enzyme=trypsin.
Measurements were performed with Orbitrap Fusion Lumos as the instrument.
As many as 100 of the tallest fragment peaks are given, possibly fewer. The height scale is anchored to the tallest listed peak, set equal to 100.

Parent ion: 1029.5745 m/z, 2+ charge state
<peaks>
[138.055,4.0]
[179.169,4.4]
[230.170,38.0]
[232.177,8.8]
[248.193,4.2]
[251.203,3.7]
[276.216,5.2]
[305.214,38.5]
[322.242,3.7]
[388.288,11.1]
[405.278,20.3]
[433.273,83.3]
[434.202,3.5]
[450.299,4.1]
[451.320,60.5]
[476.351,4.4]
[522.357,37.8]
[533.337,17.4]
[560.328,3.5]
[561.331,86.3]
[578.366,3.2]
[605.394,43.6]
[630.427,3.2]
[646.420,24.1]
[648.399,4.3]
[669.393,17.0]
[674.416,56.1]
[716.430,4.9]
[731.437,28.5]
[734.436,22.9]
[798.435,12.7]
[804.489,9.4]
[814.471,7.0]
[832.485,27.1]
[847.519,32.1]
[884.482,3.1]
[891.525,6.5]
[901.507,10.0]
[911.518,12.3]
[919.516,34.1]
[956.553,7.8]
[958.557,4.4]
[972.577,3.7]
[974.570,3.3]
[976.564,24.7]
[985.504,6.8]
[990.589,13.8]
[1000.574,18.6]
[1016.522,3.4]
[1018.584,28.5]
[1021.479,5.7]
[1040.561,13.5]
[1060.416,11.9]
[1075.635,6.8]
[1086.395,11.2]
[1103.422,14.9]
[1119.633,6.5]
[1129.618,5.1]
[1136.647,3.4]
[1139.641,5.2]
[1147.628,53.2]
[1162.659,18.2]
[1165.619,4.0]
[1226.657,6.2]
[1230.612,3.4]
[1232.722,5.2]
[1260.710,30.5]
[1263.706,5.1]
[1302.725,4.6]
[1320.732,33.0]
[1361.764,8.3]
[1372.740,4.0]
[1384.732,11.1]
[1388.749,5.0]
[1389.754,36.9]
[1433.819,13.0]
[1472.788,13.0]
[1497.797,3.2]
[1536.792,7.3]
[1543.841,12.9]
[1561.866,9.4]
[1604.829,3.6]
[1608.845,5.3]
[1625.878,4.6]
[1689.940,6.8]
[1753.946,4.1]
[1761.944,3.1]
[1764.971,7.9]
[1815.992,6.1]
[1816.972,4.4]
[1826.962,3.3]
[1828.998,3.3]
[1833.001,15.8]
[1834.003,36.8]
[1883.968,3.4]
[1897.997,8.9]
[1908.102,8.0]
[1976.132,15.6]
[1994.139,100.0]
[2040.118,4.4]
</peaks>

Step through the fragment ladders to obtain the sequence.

The precursor ion (m/z 1029.5745, charge 2+) has a neutral mass of 2057.134 Da.

y ladder, read from the C-terminal end, beginning with water plus a proton (19.018):
y1 451.320: +432.302 = K(+304.21)
y2 522.357: +71.037 = A
y3 669.393: +147.036 = M(+15.99)
y4 798.435: +129.042 = E
y5 911.518: +113.083 = L/I
y6 1040.561: +129.043 = E
y ion 1226.657: +186.096 = a mass that would fit W, or S + V
y ion 1384.732: +158.075 = a mass that would fit A + S, or G + T
y ion 1625.878: +241.146 = a mass that would fit L/I + Q
From the end of the y ladder to the whole peptide (MH+): 432.26 = Q with the terminal +304.21

b ladder, starting at 1.007 for a proton, read from the N-terminus:
b1 433.273: +432.266 = Q with the terminal +304.21
b2 561.331: +128.058 = Q
b3 674.416: +113.085 = L/I
b4 731.437: +57.021 = G
b5 832.485: +101.048 = T
b6 919.516: +87.031 = S
b7 1018.584: +99.068 = V
b8 1147.628: +129.044 = E
b9 1260.710: +113.082 = L/I
b10 1389.754: +129.044 = E
b11 1536.792: +147.038 = M(+15.99)
Going from the last b ion to the whole peptide (MH+ minus water): 503.34 = a mass that would fit A + K(+304.21)

The peptide that matches is [TMTpro]-QQLGTSVELEM[Oxidation]AK[TMTpro], with a calculated mass of 2057.132 Da. The mass differences alone cannot distinguish L from I.

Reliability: 99%
Assignments: 305.214 is whole tag, 405.278 is a(1), 433.273 is b(1), 451.320 is y(1), 522.357 is y(2), 533.337 is a(2), 561.331 is b(2), 605.394 is y(3)-CH4SO, 646.420 is a(3), 669.393 is y(3), 674.416 is b(3), 731.437 is b(4), 734.436 is y(4)-CH4SO, 798.435 is y(4), 804.489 is a(5), 814.471 is b(5)-H2O, 832.485 is b(5), 847.519 is y(5)-CH4SO, 891.525 is a(6), 901.507 is b(6)-H2O, 911.518 is y(5), 919.516 is b(6), 976.564 is y(6)-CH4SO, 990.589 is a(7), 1000.574 is b(7)-H2O, 1018.584 is b(7), 1040.561 is y(6), 1075.635 is y(7)-CH4SO, 1119.633 is a(8), 1129.618 is b(8)-H2O, 1147.628 is b(8), 1162.659 is y(8)-CH4SO, 1226.657 is y(8), 1232.722 is a(9), 1260.710 is b(9), 1263.706 is y(9)-CH4SO, 1320.732 is y(10)-CH4SO, 1361.764 is a(10), 1372.740 is b(10)-NH3, 1384.732 is y(10), 1389.754 is b(10), 1433.819 is y(11)-CH4SO, 1472.788 is b(11)-CH4SO, 1536.792 is b(11), 1561.866 is y(12)-CH4SO, 1608.845 is y(12)-NH3, 1625.878 is y(12)